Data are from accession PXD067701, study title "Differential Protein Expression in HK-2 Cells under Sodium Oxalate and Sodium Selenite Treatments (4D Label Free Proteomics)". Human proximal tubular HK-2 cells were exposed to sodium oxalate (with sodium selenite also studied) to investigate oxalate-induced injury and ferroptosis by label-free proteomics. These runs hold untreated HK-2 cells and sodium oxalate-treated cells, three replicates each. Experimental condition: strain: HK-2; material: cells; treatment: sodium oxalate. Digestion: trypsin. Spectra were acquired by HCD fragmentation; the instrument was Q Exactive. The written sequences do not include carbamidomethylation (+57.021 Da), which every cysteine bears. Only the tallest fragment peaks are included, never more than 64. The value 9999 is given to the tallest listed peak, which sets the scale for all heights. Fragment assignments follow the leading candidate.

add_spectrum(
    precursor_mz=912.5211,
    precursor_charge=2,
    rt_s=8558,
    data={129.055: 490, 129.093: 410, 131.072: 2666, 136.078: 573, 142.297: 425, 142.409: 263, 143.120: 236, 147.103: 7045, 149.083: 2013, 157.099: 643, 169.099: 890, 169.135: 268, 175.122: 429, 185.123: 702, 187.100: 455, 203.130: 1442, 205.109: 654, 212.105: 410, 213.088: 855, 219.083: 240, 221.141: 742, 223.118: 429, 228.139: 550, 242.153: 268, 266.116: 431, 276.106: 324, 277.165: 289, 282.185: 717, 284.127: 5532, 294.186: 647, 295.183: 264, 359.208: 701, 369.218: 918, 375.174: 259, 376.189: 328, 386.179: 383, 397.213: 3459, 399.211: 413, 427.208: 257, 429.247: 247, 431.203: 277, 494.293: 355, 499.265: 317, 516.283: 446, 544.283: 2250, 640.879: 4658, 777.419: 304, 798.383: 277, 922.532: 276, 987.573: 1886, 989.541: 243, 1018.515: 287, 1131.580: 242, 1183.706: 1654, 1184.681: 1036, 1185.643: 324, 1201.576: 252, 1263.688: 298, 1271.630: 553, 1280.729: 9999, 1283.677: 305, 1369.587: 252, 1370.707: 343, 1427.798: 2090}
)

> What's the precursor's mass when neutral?
1823.028 Da, which is the difference m/z − 1.00728 multiplied by 2.

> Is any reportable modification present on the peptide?
Nope.

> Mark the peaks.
{"175.122": "y(1)", "359.208": "y(3)", "777.419": "y(7)", "987.573": "y(9)", "494.293": "y(9)²⁺", "1183.706": "y(11)", "1280.729": "y(12)", "640.879": "y(12)²⁺", "1427.798": "y(13)", "213.088": "b(2)", "284.127": "b(3)", "397.213": "b(4)", "544.283": "b(5)", "1263.688": "y(12)-NH3", "266.116": "b(3)-H2O", "369.218": "a(4)", "169.099": "internal PA", "282.185": "internal PAL", "294.186": "internal PPV"}

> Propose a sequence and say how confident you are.
DPALFPPVPLFTAVPSR, 0.99

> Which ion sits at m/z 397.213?
m/z 397.213 = b(4); the first 4 residues (DPAL), charge 1+.

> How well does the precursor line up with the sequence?
Theoretical m/z 912.5064; mass error +16.2 ppm.

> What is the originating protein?
Mannosyl-oligosaccharide glucosidase (MOGS, Q13724), residues 425 to 441.

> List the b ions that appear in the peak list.
b2, b3, b4 and b5.